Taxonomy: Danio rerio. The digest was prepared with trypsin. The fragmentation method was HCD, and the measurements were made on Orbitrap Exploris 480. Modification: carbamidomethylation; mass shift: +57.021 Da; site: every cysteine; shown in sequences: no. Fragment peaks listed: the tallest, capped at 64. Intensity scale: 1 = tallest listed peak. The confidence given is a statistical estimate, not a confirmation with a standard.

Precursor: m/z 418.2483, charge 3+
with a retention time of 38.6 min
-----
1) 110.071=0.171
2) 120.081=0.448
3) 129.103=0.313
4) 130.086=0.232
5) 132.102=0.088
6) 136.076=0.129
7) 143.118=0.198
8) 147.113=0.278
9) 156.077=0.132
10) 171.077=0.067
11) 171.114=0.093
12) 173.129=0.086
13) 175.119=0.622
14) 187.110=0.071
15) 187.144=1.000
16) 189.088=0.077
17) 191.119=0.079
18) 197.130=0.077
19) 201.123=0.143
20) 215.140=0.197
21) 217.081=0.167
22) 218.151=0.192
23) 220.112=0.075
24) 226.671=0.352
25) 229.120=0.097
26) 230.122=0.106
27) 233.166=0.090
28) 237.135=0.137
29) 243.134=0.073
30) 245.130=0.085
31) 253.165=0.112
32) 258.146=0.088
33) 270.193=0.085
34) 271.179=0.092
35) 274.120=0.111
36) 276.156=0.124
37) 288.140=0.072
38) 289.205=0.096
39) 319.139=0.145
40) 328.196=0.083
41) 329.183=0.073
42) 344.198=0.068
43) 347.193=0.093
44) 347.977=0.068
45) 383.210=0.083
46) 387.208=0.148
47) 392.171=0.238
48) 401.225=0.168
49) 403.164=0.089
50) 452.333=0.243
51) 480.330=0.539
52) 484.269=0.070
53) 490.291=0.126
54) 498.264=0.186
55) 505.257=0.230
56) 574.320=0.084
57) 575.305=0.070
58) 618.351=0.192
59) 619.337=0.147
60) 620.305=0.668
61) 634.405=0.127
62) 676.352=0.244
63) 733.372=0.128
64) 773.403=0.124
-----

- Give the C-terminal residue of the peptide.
  It is lysine (K).

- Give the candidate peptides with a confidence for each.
  LRPLPGETLEK - firm

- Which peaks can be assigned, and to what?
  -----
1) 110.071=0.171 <none>
2) 120.081=0.448 <none>
3) 129.103=0.313 <y1-H2O>
4) 130.086=0.232 <y1-NH3>
5) 132.102=0.088 <none>
6) 136.076=0.129 <none>
7) 143.118=0.198 <none>
8) 147.113=0.278 <y1>
9) 156.077=0.132 <none>
10) 171.077=0.067 <none>
11) 171.114=0.093 <none>
12) 173.129=0.086 <none>
13) 175.119=0.622 <b3-H2O++>
14) 187.110=0.071 <none>
15) 187.144=1.000 <none>
16) 189.088=0.077 <none>
17) 191.119=0.079 <none>
18) 197.130=0.077 <none>
19) 201.123=0.143 <none>
20) 215.140=0.197 <none>
21) 217.081=0.167 <none>
22) 218.151=0.192 <none>
23) 220.112=0.075 <none>
24) 226.671=0.352 <none>
25) 229.120=0.097 <none>
26) 230.122=0.106 <none>
27) 233.166=0.090 <none>
28) 237.135=0.137 <y4-NH3++>
29) 243.134=0.073 <none>
30) 245.130=0.085 <none>
31) 253.165=0.112 <b2-NH3>
32) 258.146=0.088 <y2-H2O>
33) 270.193=0.085 <b2>
34) 271.179=0.092 <none>
35) 274.120=0.111 <none>
36) 276.156=0.124 <y2>
37) 288.140=0.072 <none>
38) 289.205=0.096 <none>
39) 319.139=0.145 <none>
40) 328.196=0.083 <none>
41) 329.183=0.073 <none>
42) 344.198=0.068 <none>
43) 347.193=0.093 <none>
44) 347.977=0.068 <none>
45) 383.210=0.083 <none>
46) 387.208=0.148 <y7++>
47) 392.171=0.238 <none>
48) 401.225=0.168 <none>
49) 403.164=0.089 <none>
50) 452.333=0.243 <a4>
51) 480.330=0.539 <b4>
52) 484.269=0.070 <none>
53) 490.291=0.126 <y4>
54) 498.264=0.186 <none>
55) 505.257=0.230 <none>
56) 574.320=0.084 <none>
57) 575.305=0.070 <none>
58) 618.351=0.192 <none>
59) 619.337=0.147 <y5>
60) 620.305=0.668 <none>
61) 634.405=0.127 <b6>
62) 676.352=0.244 <y6>
63) 733.372=0.128 <none>
64) 773.403=0.124 <y7>
-----

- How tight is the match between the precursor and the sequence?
  With a calculated m/z of 418.2468, the error comes to +3.5 ppm.

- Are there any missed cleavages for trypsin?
  No missed sites.